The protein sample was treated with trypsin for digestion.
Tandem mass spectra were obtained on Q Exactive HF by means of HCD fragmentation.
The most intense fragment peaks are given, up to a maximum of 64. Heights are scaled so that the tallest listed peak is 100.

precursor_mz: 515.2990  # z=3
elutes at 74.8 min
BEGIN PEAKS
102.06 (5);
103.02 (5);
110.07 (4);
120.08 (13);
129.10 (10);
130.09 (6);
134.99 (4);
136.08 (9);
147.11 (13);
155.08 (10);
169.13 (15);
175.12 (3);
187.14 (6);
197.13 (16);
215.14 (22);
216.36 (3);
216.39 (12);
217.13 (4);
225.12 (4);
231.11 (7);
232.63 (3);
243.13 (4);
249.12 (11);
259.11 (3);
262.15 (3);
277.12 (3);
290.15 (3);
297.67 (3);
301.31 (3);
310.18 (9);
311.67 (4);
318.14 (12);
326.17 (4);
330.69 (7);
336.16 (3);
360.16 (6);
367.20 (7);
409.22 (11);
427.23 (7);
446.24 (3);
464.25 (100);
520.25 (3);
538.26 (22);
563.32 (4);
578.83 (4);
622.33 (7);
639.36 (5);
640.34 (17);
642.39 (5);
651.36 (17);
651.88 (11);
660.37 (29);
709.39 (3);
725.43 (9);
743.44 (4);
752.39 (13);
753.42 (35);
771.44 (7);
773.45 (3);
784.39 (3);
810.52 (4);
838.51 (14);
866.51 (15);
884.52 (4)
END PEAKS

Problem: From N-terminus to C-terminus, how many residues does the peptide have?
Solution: Its length is 14 residues.

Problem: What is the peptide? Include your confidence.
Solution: {"ELTGRTLLPVPGYK": "firm, 99%"}

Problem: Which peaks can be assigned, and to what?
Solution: 147.11: y1, 310.18: y2, 367.20: y3, 464.25: y4, 232.63: y4++, 563.32: y5, 660.37: y6, 330.69: y6++, 773.45: y7, 243.13: b2, 771.44: b7, 884.52: b8, 129.10: y1-H2O, 130.09: y1-NH3, 446.24: y4-H2O, 225.12: b2-H2O, 326.17: b3-H2O, 640.34: b6-H2O, 753.42: b7-H2O, 866.51: b8-H2O, 102.06: a1, 215.14: a2, 743.44: a7, 155.08: internal PG, 169.13: internal PV-CO, 197.13: internal PV, 318.14: internal PGY, 136.08: Y immonium

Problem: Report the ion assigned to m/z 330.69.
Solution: The signal at m/z 330.69 is annotated y6++: the last 6 residues (PVPGYK), charge 2+.